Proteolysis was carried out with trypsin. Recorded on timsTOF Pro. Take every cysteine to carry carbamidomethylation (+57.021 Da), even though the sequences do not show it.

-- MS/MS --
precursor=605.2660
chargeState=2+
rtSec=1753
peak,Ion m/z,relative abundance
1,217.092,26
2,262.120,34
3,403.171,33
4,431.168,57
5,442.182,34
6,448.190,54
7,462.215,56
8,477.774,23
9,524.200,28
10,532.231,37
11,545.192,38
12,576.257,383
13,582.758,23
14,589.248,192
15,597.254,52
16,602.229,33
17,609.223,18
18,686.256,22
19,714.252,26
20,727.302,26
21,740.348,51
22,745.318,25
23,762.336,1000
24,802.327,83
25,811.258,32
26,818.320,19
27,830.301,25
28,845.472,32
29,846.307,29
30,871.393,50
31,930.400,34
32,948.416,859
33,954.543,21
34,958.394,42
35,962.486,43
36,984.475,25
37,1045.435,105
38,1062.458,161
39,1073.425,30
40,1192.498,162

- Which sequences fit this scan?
    FNWWNDEAK (near certain)

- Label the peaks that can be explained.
  462.215 (y4), 576.257 (y5 +N), 762.336 (y6 +W), 948.416 (y7 +W), 1062.458 (y8 +N), 262.120 (b2 +FN), 448.190 (b3 +W), 745.318 (y6-NH3), 930.400 (y7-H2O), 1045.435 (y8-NH3), 431.168 (b3-NH3), 846.307 (b6-NH3), 545.192 (int(WNDE)), 602.229 (int(WWND))